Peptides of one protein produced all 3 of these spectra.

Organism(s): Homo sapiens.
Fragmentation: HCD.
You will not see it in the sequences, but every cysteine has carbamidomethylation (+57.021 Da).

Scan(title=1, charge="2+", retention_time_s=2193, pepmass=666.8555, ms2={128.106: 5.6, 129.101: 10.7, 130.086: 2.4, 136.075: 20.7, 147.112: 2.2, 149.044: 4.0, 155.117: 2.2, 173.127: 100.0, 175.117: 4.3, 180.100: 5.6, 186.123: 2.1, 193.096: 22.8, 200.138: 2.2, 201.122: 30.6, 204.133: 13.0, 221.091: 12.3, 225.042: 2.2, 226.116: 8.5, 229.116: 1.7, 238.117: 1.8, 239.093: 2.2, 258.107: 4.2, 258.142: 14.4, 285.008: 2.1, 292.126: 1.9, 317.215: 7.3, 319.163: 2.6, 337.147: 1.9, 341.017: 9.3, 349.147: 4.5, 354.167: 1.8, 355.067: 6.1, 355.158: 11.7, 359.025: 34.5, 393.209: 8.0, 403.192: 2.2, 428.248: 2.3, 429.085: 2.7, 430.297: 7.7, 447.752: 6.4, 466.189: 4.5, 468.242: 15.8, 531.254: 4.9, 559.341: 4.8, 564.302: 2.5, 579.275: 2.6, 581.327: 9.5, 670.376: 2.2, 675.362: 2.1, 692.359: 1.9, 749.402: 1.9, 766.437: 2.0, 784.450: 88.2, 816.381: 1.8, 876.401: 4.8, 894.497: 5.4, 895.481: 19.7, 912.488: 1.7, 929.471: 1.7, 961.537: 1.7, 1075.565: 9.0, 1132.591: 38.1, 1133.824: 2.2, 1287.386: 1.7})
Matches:
1. TVGYQPQELLGK [99%]
Marked peaks:
m/z 147.112: y1 +K
m/z 204.133: y2 +G
m/z 317.215: y3 +L
m/z 430.297: y4 +L
m/z 559.341: y5 +E
m/z 784.450: y7 +PQ
m/z 1075.565: y9 +YQ
m/z 1132.591: y10 +G
m/z 201.122: b2 +TV
m/z 258.142: b3 +G
m/z 129.101: y1-H2O
m/z 130.086: y1-NH3
m/z 186.123: y2-H2O
m/z 670.376: y6-NH3
m/z 766.437: y7-H2O
m/z 894.497: y8-H2O
m/z 895.481: y8-NH3
m/z 447.752: y8-H2O++
m/z 403.192: b4-H2O
m/z 531.254: b5-H2O
m/z 173.127: a2
m/z 193.096: internal GY-CO
m/z 221.091: internal GY
m/z 226.116: internal QP
m/z 258.107: internal QE
m/z 292.126: internal YQ
m/z 337.147: internal PQE-H2O
m/z 349.147: internal GYQ
m/z 355.158: internal PQE
m/z 468.242: internal PQEL
m/z 581.327: internal PQELL
m/z 136.075: Imm-Y

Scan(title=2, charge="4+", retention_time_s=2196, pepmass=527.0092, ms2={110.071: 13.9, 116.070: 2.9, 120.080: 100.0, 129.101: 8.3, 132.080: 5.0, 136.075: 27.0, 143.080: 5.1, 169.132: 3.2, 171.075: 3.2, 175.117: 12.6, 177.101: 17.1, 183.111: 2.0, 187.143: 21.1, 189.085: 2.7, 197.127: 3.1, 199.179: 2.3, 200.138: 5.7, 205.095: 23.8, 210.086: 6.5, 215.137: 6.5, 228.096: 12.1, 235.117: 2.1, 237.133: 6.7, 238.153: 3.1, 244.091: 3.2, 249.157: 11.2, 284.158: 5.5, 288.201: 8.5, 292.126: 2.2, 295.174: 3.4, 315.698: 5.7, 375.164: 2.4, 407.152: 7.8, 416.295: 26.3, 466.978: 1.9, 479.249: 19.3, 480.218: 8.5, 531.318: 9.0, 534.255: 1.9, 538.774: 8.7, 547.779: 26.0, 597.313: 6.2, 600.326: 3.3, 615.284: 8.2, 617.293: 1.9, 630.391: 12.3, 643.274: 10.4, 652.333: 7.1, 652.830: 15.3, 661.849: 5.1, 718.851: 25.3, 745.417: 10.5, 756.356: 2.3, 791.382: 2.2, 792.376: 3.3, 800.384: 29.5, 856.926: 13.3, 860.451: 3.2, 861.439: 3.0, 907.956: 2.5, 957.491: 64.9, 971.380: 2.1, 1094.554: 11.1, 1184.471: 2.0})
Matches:
1. FGSTLYDQVHPDDVDKLR [99%]
Marked peaks:
m/z 175.117: y1 +R
m/z 288.201: y2 +L
m/z 416.295: y3 +K
m/z 531.318: y4 +D
m/z 630.391: y5 +V
m/z 315.698: y5++
m/z 745.417: y6 +D
m/z 957.491: y8 +PD
m/z 479.249: y8++
m/z 1094.554: y9 +H
m/z 547.779: y9++
m/z 597.313: y10++ +V
m/z 718.851: y12++ +DQ
m/z 800.384: y13++ +Y
m/z 856.926: y14++ +L
m/z 205.095: b2 +FG
m/z 292.126: b3 +S
m/z 200.138: y3-NH3++
m/z 538.774: y9-H2O++
m/z 652.333: y11-H2O++
m/z 652.830: y11-NH3++
m/z 791.382: y13-H2O++
m/z 375.164: b4-H2O
m/z 177.101: a2
m/z 171.075: internal ST-H2O
m/z 187.143: internal TL-CO
m/z 189.085: internal ST
m/z 197.127: internal TL-H2O
m/z 215.137: internal TL
m/z 235.117: internal HP
m/z 237.133: internal VH
m/z 244.091: internal DQ
m/z 407.152: internal YDQ
m/z 480.218: internal DQVH
m/z 110.071: Imm-H
m/z 120.080: Imm-F
m/z 136.075: Imm-Y

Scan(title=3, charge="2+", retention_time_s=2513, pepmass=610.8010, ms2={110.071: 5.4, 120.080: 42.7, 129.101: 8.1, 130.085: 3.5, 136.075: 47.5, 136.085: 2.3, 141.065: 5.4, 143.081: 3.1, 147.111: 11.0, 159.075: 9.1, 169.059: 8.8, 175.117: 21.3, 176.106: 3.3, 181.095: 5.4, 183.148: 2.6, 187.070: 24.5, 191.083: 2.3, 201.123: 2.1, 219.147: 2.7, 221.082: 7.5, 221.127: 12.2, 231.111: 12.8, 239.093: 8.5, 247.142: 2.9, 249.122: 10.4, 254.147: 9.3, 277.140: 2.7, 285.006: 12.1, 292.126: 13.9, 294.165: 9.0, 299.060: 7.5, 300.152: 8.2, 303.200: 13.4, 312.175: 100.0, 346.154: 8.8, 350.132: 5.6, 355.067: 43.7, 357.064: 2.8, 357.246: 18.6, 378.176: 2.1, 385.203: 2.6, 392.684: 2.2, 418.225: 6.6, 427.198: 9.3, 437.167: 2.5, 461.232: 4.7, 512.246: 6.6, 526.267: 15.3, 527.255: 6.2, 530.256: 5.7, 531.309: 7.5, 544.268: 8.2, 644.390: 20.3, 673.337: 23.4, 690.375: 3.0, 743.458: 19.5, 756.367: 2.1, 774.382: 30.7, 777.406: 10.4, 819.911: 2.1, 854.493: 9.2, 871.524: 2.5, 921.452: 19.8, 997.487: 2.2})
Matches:
1. EGIFTFVDHR [99%]
Marked peaks:
m/z 175.117: y1 +R
m/z 312.175: y2 +H
m/z 427.198: y3 +D
m/z 526.267: y4 +V
m/z 673.337: y5 +F
m/z 774.382: y6 +T
m/z 921.452: y7 +F
m/z 461.232: y7++
m/z 187.070: b2 +EG
m/z 300.152: b3 +I
m/z 294.165: y2-H2O
m/z 756.367: y6-H2O
m/z 169.059: b2-H2O
m/z 530.256: b5-H2O
m/z 159.075: a2
m/z 219.147: internal FV-CO
m/z 221.127: internal FT-CO
m/z 231.111: internal FT-H2O
m/z 247.142: internal FV
m/z 249.122: internal FT
m/z 110.071: Imm-H
m/z 120.080: Imm-F

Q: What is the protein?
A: Aryl hydrocarbon receptor nuclear translocator (ARNT, P27540).

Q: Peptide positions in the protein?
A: FGSTLYDQVHPDDVDKLR (205-222), EGIFTFVDHR (370-379), TVGYQPQELLGK (383-394).

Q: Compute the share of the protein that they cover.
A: 40/789 residues (5%).